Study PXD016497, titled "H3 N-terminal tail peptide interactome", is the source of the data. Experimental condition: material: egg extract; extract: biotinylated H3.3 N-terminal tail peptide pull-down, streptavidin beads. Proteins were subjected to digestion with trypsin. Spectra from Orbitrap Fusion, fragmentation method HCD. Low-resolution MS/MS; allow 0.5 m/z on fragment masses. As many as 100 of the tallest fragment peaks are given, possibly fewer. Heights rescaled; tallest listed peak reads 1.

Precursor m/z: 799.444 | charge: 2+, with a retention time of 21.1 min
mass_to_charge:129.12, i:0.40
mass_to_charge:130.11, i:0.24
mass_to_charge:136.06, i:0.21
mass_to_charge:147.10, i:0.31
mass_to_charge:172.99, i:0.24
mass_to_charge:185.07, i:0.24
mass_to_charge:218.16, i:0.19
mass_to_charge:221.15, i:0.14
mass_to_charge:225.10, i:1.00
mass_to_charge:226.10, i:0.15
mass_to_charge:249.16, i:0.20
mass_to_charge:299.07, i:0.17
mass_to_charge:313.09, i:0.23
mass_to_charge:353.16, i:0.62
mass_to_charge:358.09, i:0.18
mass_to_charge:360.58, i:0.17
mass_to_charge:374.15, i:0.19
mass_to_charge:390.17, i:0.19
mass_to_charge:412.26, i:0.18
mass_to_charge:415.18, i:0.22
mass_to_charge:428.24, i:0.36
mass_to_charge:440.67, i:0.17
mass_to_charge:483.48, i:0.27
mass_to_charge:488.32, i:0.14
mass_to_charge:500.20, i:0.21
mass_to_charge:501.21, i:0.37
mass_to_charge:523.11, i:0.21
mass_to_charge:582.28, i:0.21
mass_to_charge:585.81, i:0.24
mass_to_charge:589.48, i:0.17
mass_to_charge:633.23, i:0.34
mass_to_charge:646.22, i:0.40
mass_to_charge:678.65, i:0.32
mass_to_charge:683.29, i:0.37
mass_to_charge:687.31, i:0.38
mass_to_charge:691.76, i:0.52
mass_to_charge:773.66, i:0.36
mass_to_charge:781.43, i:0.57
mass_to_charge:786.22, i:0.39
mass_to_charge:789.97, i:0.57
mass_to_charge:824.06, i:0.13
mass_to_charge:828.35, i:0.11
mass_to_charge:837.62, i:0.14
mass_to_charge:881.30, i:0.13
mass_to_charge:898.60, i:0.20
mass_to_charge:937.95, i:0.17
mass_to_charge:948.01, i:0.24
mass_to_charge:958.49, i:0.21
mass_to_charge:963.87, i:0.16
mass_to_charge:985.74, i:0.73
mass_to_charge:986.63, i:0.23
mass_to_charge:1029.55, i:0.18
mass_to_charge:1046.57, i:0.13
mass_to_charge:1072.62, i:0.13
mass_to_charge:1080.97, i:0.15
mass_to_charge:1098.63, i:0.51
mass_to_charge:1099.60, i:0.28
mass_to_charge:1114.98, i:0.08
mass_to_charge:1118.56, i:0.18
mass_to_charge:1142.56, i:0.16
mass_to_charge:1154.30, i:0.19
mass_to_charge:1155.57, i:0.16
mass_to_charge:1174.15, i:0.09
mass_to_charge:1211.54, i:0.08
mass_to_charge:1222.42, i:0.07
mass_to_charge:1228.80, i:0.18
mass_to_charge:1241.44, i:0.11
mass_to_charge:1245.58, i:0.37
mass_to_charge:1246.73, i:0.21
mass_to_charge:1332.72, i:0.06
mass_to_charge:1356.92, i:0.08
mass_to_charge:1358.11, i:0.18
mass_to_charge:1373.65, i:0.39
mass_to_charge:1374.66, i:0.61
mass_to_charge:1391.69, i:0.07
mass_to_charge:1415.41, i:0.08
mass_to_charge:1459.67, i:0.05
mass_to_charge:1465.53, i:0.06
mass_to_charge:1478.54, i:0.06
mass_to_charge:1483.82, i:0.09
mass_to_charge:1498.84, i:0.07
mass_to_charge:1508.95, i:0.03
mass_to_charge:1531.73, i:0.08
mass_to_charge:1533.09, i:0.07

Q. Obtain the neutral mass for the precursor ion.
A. 1596.873 Da [(m/z − 1.00728) × 2].

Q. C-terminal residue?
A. Lysine (K).

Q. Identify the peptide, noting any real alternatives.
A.
  SHQFLSNTRVPIAK - 0.99

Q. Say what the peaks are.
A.
| m/z | ion |
|---|---|
| 129.12 | y(1)-H2O |
| 147.10 | y(1) |
| 218.16 | y(2) |
| 225.10 | b(2) |
| 353.16 | b(3) |
| 428.24 | y(4) |
| 500.20 | b(4) |
| 585.81 | b(10)²⁺ |
| 683.29 | b(6)-NH3 or y(6) |
| 687.31 | y(12)²⁺ |
| 898.60 | y(8) |
| 985.74 | y(9) |
| 986.63 | y(9) isotope |
| 1098.63 | y(10) |
| 1099.60 | y(10) isotope |
| 1142.56 | a(10) |
| 1245.58 | y(11) |
| 1246.73 | y(11) isotope |
| 1373.65 | y(12) |